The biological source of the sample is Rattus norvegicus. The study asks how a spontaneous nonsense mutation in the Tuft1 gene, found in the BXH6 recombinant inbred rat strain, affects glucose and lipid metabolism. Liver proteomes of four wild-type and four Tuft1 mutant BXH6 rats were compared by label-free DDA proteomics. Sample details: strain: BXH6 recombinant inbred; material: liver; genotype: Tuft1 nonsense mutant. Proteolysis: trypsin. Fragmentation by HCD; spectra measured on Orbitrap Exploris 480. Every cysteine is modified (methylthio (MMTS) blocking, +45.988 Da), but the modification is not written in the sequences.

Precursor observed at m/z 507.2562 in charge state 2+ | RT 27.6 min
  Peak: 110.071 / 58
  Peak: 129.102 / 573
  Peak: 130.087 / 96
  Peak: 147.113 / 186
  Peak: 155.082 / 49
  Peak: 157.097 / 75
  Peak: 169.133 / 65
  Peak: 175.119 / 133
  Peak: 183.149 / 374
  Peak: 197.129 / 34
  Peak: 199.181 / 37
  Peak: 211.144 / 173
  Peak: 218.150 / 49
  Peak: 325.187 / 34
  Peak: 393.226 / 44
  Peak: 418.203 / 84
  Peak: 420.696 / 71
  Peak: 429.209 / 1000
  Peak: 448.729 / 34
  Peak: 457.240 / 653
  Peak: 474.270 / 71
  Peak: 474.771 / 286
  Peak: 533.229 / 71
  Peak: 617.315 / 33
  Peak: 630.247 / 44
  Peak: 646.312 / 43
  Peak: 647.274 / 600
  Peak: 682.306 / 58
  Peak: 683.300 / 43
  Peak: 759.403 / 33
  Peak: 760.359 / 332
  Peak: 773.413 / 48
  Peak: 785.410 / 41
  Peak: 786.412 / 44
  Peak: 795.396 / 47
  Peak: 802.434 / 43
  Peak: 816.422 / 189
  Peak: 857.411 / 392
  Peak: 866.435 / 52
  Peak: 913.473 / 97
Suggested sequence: GVPLNDQDR, probability 0.99
Chemical formula: C41H68N14O16; Precursor error: +4.0 ppm; Intensity explained: 64%; Bonds covered: 6 of 8; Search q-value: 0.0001; Protein match: Probable gluconokinase (Idnk, Q32PY9); Location: 50-58; Order taken from the database: G1-V2, Q7-D8
Explained peaks: 129.102 is a(2); 157.097 is b(2); 169.133 is internal VP-CO; 175.119 is y(1); 183.149 is internal PL-CO; 197.129 is internal VP; 211.144 is internal PL; 325.187 is internal PLN; 418.203 is y(3); 420.696 is y(7)-NH3 2+; 429.209 is y(7) 2+; 533.229 is y(4); 630.247 is y(5)-NH3; 647.274 is y(5); 683.300 is internal PLNDQD; 760.359 is y(6); 857.411 is y(7)